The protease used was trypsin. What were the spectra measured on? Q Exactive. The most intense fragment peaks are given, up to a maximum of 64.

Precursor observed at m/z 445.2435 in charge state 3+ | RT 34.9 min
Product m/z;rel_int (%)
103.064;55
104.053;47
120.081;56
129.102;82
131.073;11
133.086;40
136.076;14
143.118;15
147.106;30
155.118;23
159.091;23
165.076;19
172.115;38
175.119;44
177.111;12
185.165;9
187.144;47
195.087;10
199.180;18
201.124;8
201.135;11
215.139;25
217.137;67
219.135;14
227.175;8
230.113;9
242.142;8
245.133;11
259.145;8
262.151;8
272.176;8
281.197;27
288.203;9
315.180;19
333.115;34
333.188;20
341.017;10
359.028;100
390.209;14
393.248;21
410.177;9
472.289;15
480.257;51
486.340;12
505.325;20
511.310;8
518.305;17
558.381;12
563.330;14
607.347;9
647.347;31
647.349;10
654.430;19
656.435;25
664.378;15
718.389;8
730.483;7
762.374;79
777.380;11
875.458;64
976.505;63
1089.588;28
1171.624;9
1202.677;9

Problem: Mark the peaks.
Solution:
- y1+ +R, 175.119
- y3+ +NT, 390.209
- y4+ +K, 518.305
- y5+ +E, 647.347
- y6+ +D, 762.374
- y7+ +L, 875.458
- y8+ +T, 976.505
- y9+ +L, 1089.588
- y10+ +L, 1202.677
- b2+ +ML, 245.133
- a2+, 217.137
- imm. M, 104.053

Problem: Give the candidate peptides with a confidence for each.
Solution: MLLTLDEKNTR (0.99)